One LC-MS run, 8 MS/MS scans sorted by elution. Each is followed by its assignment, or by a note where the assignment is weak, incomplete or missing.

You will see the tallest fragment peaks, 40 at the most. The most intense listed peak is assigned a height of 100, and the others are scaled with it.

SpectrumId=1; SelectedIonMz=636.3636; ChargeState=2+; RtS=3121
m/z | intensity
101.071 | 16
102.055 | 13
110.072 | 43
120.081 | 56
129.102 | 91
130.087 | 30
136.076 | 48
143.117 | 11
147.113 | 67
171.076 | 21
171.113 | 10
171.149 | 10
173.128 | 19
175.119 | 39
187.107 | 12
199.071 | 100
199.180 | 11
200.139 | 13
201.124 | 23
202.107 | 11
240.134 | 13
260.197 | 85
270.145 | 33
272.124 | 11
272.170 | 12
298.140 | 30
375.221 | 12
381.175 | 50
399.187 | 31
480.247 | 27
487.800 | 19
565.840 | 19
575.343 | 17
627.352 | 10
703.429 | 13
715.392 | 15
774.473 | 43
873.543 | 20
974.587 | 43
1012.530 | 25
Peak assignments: 147.113 y1 | 260.197 y2 | 375.221 y3 | 575.343 y5 | 703.429 y6 | 774.473 y7 | 873.543 y8 | 974.587 y9 | 487.800 y9 2+ | 565.840 y11 2+ | 199.071 b2 | 298.140 b3 | 399.187 b4 | 1012.530 b10 | 129.102 y1-H2O | 130.087 y1-NH3 | 381.175 b4-H2O | 480.247 b5-H2O | 171.076 a2 | 270.145 a3 | 627.352 prec-H2O 2+ | 143.117 int VA-CO | 171.113 int VA | 173.128 int VT-CO | 200.139 int AK | 201.124 int VT
Peptide: [+26.0157]-DGVTVAKSIDLK 85%

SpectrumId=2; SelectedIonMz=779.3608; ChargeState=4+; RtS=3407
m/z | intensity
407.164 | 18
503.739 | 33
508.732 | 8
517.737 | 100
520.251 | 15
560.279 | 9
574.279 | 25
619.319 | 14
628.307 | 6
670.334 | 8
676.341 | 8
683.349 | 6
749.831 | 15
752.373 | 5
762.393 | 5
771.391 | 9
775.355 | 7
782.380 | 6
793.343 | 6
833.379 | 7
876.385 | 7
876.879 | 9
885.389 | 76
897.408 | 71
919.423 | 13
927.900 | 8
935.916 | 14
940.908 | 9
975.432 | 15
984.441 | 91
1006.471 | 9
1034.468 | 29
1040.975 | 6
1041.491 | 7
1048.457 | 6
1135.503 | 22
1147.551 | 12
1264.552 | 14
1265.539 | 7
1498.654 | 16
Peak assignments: 676.341 y5 | 919.423 y7 | 1135.503 y9 | 1264.552 y10 | 1498.654 y12 | 749.831 y12 2+ | 793.343 y13 2+ | 885.389 y15 2+ | 935.916 y16 2+ | 984.441 y17 2+ | 1040.975 y18 2+ | 407.164 b4 | 520.251 b5 | 619.319 b6 | 782.380 b7 | 897.408 b8 | 1034.468 b9 | 517.737 b9 2+ | 1147.551 b10 | 574.279 b10 2+ | 876.385 y15-H2O 2+ | 876.879 y15-NH3 2+ | 975.432 y17-H2O 2+ | 508.732 b9-H2O 2+ | 1006.471 a9
Peptide: [+26.0157]-EGGHIVYDHLPTPSSPHESENEEC[+57.0215]VRI 90%

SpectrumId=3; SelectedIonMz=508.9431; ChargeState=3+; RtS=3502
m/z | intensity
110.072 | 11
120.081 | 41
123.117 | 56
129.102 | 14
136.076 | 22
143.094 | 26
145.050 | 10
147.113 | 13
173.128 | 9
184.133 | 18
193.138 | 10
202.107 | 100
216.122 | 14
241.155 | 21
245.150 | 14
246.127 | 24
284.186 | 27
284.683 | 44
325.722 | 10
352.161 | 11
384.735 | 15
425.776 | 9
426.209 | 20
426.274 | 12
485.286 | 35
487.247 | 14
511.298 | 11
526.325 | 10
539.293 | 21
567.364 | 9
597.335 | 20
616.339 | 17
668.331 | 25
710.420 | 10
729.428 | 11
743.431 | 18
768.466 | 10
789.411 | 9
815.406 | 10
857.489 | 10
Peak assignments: 147.113 y1 | 597.335 y5 | 710.420 y6 | 857.489 y7 | 426.209 b3 | 539.293 b4 | 668.331 b5 | 815.406 b6 | 129.102 y1-H2O | 511.298 a4 | 352.161 int DVH | 110.072 imm. H | 120.081 imm. F
Peptide: [+26.0157]-RENLEFIDVHVK 75%

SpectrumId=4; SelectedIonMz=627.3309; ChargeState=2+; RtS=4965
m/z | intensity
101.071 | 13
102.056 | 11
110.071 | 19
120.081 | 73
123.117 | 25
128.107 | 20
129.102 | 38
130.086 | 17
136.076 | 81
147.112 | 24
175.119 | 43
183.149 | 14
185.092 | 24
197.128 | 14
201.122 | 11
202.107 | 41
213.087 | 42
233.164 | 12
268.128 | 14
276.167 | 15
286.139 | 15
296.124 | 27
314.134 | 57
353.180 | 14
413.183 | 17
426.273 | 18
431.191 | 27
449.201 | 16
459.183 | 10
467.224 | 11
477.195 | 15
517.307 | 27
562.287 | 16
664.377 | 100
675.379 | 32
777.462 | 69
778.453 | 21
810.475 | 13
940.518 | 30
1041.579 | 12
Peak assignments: 175.119 y1 | 276.167 y2 | 517.307 y4 | 664.377 y5 | 777.462 y6 | 940.518 y7 | 1041.579 y8 | 213.087 b2 | 314.134 b3 | 477.195 b4 | 296.124 b3-H2O | 459.183 b4-H2O | 185.092 a2 | 286.139 a3 | 449.201 a4 | 101.071 imm. Q | 102.056 imm. E | 120.081 imm. F | 136.076 imm. Y
Peptide: [+26.0157]-EGTYLFQLTR 85%

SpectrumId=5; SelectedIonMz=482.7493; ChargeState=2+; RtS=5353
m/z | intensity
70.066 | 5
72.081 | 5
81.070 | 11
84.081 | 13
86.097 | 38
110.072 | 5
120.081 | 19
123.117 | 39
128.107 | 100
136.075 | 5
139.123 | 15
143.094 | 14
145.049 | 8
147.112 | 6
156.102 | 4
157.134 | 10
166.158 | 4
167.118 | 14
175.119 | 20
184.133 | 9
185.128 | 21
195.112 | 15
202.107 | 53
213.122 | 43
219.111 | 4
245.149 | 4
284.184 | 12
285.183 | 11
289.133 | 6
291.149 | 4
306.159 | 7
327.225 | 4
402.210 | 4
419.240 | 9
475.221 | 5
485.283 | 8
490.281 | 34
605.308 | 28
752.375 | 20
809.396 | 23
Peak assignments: 175.119 y1 | 306.159 y2 | 419.240 y3 | 490.281 y4 | 605.308 y5 | 752.375 y6 | 809.396 y7 | 156.102 b1 | 213.122 b2 | 475.221 b4 | 289.133 y2-NH3 | 195.112 b2-H2O | 128.107 a1 | 185.128 a2 | 86.097 imm. L/I | 120.081 imm. F
Peptide: [+42.0106]-IGFDAIMR 85%

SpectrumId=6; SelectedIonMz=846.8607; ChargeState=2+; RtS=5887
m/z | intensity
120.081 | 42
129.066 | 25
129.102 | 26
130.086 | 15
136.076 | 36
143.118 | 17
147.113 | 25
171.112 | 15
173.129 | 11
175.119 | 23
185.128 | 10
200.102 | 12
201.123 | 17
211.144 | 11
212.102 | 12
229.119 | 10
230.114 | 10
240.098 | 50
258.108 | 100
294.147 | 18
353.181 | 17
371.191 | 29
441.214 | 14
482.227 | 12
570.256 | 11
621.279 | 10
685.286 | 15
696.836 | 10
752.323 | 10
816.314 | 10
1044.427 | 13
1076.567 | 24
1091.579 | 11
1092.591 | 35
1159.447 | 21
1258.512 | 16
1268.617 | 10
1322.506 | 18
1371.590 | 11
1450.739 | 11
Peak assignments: 147.113 y1 | 294.147 y2 | 441.214 y3 | 570.256 y4 | 685.286 y5 | 816.314 y6 | 1044.427 y8 | 1159.447 y9 | 1322.506 y10 | 258.108 b2 | 371.191 b3 | 129.102 y1-H2O | 130.086 y1-NH3 | 752.323 y6-CH4SO | 240.098 b2-H2O | 353.181 b3-H2O | 230.114 a2 | 201.123 int DL-CO | 229.119 int DL | 120.081 imm. F | 136.076 imm. Y
Peptide: [+42.0106]-SQLYDDLMDEFM[+15.9949]K 85%

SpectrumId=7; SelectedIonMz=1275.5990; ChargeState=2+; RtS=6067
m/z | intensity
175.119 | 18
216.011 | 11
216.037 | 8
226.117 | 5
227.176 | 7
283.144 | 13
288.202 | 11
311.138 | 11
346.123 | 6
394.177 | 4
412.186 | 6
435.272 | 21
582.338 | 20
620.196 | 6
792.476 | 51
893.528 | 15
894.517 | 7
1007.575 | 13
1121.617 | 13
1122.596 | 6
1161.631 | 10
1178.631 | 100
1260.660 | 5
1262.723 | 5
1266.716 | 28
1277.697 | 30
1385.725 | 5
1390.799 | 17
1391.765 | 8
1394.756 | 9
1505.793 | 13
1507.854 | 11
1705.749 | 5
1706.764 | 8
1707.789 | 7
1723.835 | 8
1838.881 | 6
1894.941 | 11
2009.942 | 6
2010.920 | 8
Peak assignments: 175.119 y1 | 288.202 y2 | 435.272 y3 | 582.338 y4 | 792.476 y6 | 893.528 y7 | 1007.575 y8 | 1121.617 y9 | 1178.631 y10 | 1277.697 y11 | 1894.941 y16 | 311.138 b2 | 412.186 b3 | 1260.660 y11-NH3 | 394.177 b3-H2O | 283.144 a2 | 346.123 int TED
Peptide: FYTEDGNW[+31.9898]DLVGNNTPIFFIR 85%

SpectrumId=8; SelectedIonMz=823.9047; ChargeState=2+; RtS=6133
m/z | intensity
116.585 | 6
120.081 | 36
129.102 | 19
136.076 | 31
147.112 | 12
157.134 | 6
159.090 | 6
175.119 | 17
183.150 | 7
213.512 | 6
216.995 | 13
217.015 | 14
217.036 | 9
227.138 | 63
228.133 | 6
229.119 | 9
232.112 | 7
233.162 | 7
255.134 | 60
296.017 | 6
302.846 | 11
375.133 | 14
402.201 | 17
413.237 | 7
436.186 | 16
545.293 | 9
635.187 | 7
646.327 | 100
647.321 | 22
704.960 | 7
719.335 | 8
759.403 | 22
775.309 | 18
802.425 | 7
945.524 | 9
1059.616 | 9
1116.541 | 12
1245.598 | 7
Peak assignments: 147.112 y1 | 436.186 y3 | 646.327 y5 | 759.403 y6 | 1116.541 y9 | 1245.598 y10 | 255.134 b2 | 402.201 b3 | 775.309 b6 | 129.102 y1-H2O | 227.138 a2 | 120.081 imm. F
Peptide: [+26.0157]-DLFEDELIPLC[+57.0215]EK 85%

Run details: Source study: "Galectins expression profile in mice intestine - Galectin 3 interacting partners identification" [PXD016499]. The sample was taken from Mus musculus. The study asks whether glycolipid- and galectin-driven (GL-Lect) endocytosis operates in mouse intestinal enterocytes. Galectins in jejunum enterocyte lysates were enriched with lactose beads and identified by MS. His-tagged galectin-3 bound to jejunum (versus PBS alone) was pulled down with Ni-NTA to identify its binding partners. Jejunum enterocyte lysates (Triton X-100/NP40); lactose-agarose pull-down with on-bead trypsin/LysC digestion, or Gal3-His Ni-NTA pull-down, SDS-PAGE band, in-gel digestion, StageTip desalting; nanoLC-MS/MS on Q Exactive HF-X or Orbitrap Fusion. Sample details: strain: C57BL/6; material: jejunum enterocytes. Proteolysis was carried out with trypsin. Fragmentation mode: HCD.